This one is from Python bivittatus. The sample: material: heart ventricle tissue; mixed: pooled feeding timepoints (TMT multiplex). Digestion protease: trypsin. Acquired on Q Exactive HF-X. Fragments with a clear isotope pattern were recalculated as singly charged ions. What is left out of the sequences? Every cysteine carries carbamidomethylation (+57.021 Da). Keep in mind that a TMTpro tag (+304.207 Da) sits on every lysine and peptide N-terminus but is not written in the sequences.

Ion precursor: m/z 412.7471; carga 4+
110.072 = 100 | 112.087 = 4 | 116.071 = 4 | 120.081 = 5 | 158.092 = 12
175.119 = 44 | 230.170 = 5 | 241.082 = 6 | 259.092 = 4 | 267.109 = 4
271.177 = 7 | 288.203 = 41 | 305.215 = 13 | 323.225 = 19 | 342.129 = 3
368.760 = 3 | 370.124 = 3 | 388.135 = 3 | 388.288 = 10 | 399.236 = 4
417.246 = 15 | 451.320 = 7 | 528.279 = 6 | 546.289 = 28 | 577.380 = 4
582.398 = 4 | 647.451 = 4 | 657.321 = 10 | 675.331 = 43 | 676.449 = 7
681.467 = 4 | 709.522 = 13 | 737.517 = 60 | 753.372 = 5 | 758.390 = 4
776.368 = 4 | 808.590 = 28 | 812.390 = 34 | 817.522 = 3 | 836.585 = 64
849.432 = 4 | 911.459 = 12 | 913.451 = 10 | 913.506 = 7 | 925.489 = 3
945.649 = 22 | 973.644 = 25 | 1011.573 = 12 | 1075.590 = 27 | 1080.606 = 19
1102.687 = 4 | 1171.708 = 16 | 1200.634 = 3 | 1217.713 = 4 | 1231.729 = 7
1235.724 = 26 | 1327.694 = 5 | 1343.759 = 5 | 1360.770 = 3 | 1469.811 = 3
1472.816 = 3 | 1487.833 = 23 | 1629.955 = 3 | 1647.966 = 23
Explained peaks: 110.072 = imm. H | 836.585 = b2 | 737.517 = b1 | 175.119 = y1 | 675.331 = y5 | 288.203 = y2 | 812.390 = y6 | 808.590 = a2 | 546.289 = y4 | 973.644 = b3 | 1647.966 = prec | 945.649 = a3 | 417.246 = y3 | 305.215 = cleaved tag | 709.522 = a1 | 911.459 = y7 | 158.092 = y1-NH3 | 657.321 = y5-H2O | 271.177 = y2-NH3 | 1231.729 = b5 | 241.082 = internal EE-H2O | 528.279 = y4-H2O | 112.087 = imm. R-NH3 | 1102.687 = b4 | 259.092 = internal EE | 399.236 = y3-H2O | 267.109 = internal HE | 1360.770 = b6 | 388.135 = internal EEE | 370.124 = internal EEE-H2O
Putative peptide: KVHEEEIR - 0.99
Modifications: only the fixed ones | Matched intensity: 71% | Cleavages seen: 7 of 7 | Protein: Desmin (DES, A0A9F2KTA2) | Protein positions: 230-237